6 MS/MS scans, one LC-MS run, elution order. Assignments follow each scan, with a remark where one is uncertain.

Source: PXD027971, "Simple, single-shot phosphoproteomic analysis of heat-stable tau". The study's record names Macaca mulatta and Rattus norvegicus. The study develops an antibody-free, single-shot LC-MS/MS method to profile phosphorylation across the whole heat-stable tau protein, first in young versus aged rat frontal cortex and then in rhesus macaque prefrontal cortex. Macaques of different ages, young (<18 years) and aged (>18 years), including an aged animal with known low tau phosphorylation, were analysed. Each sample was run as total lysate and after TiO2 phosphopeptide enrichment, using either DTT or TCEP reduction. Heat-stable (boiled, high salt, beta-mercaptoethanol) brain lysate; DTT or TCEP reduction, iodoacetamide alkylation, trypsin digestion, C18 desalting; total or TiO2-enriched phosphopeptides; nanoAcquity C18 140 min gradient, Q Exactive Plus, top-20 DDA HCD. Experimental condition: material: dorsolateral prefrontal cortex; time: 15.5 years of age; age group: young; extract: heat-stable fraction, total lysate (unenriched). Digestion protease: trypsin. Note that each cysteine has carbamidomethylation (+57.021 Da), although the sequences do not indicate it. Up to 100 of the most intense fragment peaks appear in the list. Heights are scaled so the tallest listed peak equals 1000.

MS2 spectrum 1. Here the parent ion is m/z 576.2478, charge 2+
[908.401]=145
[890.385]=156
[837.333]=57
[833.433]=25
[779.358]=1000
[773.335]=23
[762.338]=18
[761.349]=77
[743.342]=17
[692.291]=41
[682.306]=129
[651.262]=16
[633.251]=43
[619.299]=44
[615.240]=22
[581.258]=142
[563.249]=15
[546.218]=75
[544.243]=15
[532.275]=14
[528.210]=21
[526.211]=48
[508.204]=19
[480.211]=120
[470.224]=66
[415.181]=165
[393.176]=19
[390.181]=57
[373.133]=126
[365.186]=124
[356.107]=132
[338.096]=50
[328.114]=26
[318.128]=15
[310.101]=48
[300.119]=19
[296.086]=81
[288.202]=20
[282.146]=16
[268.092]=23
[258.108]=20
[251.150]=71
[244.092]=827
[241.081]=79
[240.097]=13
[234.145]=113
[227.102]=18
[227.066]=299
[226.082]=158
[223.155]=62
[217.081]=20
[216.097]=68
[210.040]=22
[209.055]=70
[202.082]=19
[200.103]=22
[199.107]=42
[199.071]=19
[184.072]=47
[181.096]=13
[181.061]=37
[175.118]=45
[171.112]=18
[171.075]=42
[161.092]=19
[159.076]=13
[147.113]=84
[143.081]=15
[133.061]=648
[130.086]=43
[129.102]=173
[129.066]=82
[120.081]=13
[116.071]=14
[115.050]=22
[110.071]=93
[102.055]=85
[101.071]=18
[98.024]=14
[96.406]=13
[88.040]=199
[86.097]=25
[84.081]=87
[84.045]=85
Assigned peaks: Imm-E-18 (84.045) | Imm-K-17 (84.081) | a1 (88.040) | Imm-Q (101.071) | Imm-E (102.055) | y1-18 (129.102) | y1-17 (130.086) | y1 (147.113) | int PT-28 (171.112) | int PT-18 (181.096) | int TD-18 (199.071) | int PT (199.107) | a2 (216.097) | int TD (217.081) | b2-18 (226.082) | b2-17 (227.066) | int EP (227.102) | y2 (234.145) | int QE-18 (240.097) | b2 (244.092) | int QE (258.108) | int TTD-18 (300.119) | int TTD (318.128) | b3-17 (356.107) | y3 (365.186) | b3 (373.133) | y7^2+ (390.181) | int PTTD (415.181) | y4 (480.211) | int PTTDM (546.218) | y5-18 (563.249) | y5 (581.258) | int PTTDMS (633.251) | y6 (682.306) | y7-18 (761.349) | y7-17 (762.338) | y7 (779.358) | y8-18 (890.385) | y8 (908.401)
Suggested sequence: DQEPTTDMSK, probability 99%
Calculated monoisotopic mass: 1150.4812 Da
Precursor mass error: -0.1 ppm
Order taken from the database: D1-Q2

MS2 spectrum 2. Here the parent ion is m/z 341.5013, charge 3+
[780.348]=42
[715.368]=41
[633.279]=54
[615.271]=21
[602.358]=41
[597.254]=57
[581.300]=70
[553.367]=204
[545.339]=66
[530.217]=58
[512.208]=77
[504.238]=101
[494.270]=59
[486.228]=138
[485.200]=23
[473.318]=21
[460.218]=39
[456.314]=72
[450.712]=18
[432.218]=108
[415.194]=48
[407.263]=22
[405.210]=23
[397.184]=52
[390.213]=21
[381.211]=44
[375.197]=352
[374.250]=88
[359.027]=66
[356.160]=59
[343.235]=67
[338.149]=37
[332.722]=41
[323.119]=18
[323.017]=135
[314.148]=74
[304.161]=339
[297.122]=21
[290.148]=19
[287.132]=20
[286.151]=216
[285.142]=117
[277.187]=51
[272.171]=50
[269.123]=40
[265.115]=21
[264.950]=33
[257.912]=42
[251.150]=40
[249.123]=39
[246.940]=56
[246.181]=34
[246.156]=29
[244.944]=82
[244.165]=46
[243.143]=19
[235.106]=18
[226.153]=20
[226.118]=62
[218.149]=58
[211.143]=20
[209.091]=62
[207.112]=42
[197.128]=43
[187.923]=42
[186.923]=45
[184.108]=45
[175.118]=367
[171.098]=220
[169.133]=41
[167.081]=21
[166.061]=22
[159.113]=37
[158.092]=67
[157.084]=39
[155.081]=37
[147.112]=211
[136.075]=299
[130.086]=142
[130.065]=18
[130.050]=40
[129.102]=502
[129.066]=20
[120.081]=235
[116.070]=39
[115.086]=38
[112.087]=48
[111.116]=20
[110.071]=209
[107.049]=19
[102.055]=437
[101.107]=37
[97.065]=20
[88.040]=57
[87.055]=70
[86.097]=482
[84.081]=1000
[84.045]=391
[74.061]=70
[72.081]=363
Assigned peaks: Imm-E-18 (84.045) | Imm-K-17 (84.081) | a1 (87.055) | Imm-K (101.107) | Imm-E (102.055) | Imm-R-17 (112.087) | Imm-F (120.081) | y1-17 (158.092) | y1 (175.118) | b2-17 (226.118) | b2 (243.143) | y2-18 (286.151) | y2-17 (287.132) | y2 (304.161) | y3 (375.197) | b3 (390.213) | int KFE (405.210) | y4-18 (486.228) | y4 (504.238) | y5-18 (615.271) | y5 (633.279) | y6 (780.348)
Suggested sequence: NKFEEAER, probability 99%
Calculated monoisotopic mass: 1021.4829 Da
Precursor mass error: -0.8 ppm
Order taken from the database: N1-K2

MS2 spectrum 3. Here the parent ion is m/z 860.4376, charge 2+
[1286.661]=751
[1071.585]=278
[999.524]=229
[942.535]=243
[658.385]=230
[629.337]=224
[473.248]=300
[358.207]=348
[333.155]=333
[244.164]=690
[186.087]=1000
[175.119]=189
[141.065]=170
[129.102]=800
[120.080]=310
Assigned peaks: Imm-F (120.080) | y1-18 (129.102) | b2 (186.087) | y2 (244.164) | b3 (333.155) | y3 (358.207) | y9 (942.535) | y10 (1071.585) | y12 (1286.661)
Suggested sequence: ANFTSQETQGAVKNPK, probability 90%
Calculated monoisotopic mass: 1718.8588 Da
Precursor mass error: +1.1 ppm
Order taken from the database: A1-N2, S5-Q6, T8-K13, P15-K16

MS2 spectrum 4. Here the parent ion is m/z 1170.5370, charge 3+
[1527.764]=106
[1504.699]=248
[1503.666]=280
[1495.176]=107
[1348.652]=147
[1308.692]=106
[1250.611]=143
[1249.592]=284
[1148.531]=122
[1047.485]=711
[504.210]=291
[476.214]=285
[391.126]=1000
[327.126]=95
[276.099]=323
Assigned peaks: b2 (276.099) | b3-64 (327.126) | b3 (391.126) | a4 (476.214) | b4 (504.210) | y10 (1047.485) | y11 (1148.531) | y12 (1249.592) | y13 (1348.652) | y26-17^2+ (1495.176) | y26^2+ (1503.666)
Suggested sequence: M(ox)QDLPEESSLEYRQEYFVTTPGTEASETQK, probability 60% / other, probability 40%

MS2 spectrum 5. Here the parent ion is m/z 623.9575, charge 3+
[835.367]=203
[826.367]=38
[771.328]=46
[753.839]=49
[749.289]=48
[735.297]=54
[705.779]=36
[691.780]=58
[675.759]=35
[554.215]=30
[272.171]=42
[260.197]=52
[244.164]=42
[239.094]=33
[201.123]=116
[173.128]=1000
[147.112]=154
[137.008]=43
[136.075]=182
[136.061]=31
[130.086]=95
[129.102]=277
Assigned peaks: y1-18 (129.102) | y1-17 (130.086) | Imm-Y (136.075) | y1 (147.112) | a2 (173.128) | b2 (201.123) | y2 (260.197) | b11^2+ (675.759) | b12^2+ (749.289) | y12^2+ (753.839) | y13-18^2+ (826.367) | y13^2+ (835.367)
Suggested sequence: SIYGEKFENDS(ph)FILK, probability 85% / SIY(ph)GEKFENDSFILK, probability 5%
Calculated monoisotopic mass: 1868.8597 Da
Precursor mass error: -4.8 ppm
Taxon: Rattus norvegicus
Order taken from the database: S1-I2, G4-S11

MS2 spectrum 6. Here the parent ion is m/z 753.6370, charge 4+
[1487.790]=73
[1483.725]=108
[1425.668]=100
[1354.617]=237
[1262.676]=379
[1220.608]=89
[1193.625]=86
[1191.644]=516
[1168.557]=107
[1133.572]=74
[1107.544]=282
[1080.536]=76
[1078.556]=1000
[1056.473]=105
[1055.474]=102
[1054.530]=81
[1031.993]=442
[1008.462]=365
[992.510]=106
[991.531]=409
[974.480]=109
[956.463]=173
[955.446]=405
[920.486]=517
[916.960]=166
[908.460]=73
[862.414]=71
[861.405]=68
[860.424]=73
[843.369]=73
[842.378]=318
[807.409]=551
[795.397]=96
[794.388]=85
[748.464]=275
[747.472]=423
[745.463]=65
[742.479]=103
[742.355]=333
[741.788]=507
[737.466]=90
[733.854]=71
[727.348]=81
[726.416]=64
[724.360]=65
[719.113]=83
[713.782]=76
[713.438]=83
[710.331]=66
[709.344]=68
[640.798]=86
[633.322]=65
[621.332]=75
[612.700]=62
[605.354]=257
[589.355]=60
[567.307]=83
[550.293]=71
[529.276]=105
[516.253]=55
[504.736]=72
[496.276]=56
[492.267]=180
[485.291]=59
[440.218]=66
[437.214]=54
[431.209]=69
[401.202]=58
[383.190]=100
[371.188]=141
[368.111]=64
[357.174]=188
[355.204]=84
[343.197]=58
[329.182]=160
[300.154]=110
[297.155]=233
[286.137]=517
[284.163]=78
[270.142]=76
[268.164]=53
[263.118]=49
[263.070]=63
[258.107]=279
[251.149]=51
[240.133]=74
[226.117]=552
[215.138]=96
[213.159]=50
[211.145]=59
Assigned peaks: int ADA (258.107) | b3 (286.137) | int PQA (297.155) | int DAL (300.154) | a4 (329.182) | int ALSA (343.197) | y3 (355.204) | b4 (357.174) | int DALT (401.202) | int DLHA (437.214) | y4 (492.267) | y9^2+ (496.276) | y5 (605.354) | y7 (807.409) | y8 (920.486) | y9 (991.531) | y10 (1078.556) | y11 (1191.644) | b13 (1262.676) | y14 (1487.790)
Suggested sequence: VADALTLAVGHVDDM(ox)PQALSALSDLHAHK, probability 90%
Calculated monoisotopic mass: 3010.5182 Da
Precursor mass error: +0.2 ppm
Order taken from the database: V1-D3, L5-D13, D14-M15, P16-A18, S23-D24, A27-K29